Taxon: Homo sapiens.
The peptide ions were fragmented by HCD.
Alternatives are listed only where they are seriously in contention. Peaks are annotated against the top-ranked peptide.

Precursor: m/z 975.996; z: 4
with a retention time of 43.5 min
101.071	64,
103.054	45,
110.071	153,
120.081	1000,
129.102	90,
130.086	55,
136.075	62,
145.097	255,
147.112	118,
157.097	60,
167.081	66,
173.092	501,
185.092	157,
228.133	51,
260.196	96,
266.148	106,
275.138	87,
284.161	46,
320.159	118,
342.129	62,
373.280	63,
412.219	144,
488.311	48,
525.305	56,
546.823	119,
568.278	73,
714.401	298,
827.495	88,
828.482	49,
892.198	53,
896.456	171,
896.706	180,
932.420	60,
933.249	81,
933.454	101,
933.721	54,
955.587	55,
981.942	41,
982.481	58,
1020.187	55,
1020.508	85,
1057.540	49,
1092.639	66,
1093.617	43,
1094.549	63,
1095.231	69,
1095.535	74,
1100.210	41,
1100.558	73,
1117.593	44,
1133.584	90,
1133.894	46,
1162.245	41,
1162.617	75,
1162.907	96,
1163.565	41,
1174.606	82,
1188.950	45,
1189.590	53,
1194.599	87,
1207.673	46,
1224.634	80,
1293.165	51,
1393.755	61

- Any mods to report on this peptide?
  No, nothing to report.

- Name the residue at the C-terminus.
  Lysine, K.

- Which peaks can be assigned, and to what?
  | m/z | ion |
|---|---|
| 147.11 | y1 +K |
| 260.20 | y2 +L |
| 373.28 | y3 +I |
| 488.31 | y4 +D |
| 714.40 | y6 +PE |
| 827.50 | y7 +I |
| 955.59 | y8 +K |
| 1092.64 | y9 +H |
| 546.82 | y9²⁺ |
| 1207.67 | y10 +D |
| 1393.76 | y11 +W |
| 1174.61 | y20²⁺ |
| 1057.54 | y27³⁺ |
| 1100.21 | y28³⁺ +Q |
| 1162.25 | y30³⁺ +SV |
| 1194.60 | y31³⁺ +P |
| 173.09 | b2 +TA |
| 320.16 | b3 +F |
| 1095.54 | b29³⁺ |
| 129.10 | y1-H2O |
| 130.09 | y1-NH3 |
| 145.10 | a2 |
| 157.10 | int. PS-CO |
| 167.08 | int. PS-H2O |
| 185.09 | int. PS |
| 228.13 | int. VQ |
| 266.15 | int. PSV-H2O |
| 284.16 | int. PSV |
| 342.13 | int. PED |
| 412.22 | int. PSVQ |
| 525.31 | int. PSVQI |
| 101.07 | Q immonium |
| 110.07 | H immonium |
| 120.08 | F immonium |

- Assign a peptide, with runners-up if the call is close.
  TAFPSVQINTEEHVDAADQEVILWDHKIPEDILK (99%)

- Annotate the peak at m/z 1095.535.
  m/z 1095.535 represents b29³⁺, namely the first 29 residues (TAFPSVQINTEEHVDAADQEVILWDHKIP), charge 3+.

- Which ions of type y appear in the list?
  y1, y2, y3, y4, y6, y7, y8, y9, y10, y11, y20, y27, y28, y30 and y31.